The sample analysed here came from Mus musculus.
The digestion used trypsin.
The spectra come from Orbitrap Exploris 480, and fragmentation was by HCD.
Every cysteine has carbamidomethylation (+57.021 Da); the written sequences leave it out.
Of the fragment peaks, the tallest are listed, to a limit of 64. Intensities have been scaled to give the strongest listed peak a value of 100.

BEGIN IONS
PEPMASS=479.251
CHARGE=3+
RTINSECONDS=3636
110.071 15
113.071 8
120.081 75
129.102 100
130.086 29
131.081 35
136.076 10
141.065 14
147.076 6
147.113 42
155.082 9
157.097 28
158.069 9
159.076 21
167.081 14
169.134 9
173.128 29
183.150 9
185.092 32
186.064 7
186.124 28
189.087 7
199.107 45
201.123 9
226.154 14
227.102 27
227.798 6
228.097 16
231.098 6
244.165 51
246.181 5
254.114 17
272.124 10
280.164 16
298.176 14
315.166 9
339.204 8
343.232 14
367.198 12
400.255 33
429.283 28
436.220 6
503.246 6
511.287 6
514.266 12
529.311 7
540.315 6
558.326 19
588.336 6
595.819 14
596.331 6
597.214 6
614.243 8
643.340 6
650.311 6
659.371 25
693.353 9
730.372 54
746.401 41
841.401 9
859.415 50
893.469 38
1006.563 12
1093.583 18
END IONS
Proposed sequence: ASSPSLFSTEGKPK
Confidence: 99%
Formula: C63H102N16O22
Calculated mass: 1434.7355 Da
Cleavages seen: 11 of 13
Protein's organism: Mus musculus
Neutral mass: 1434.731 Da
Order taken from the database: A1-S2, G11-K12
Ions assigned: [(120.081, "immonium F"), (129.102, "y1-H2O"), (130.086, "y1-NH3"), (131.081, "a2"), (141.065, "b2-H2O"), (147.113, "y1"), (159.076, "b2"), (226.154, "y2-H2O"), (228.097, "b3-H2O"), (244.165, "y2"), (254.114, "int(SSP-H2O)"), (272.124, "int(SSP)"), (280.164, "int(PSL-H2O)"), (298.176, "int(PSL)"), (315.166, "int(EGK)"), (429.283, "y4"), (540.315, "y5-H2O"), (558.326, "y5"), (595.819, "y11 2+"), (659.371, "y6"), (746.401, "y7"), (893.469, "y8"), (1006.563, "y9"), (1093.583, "y10")]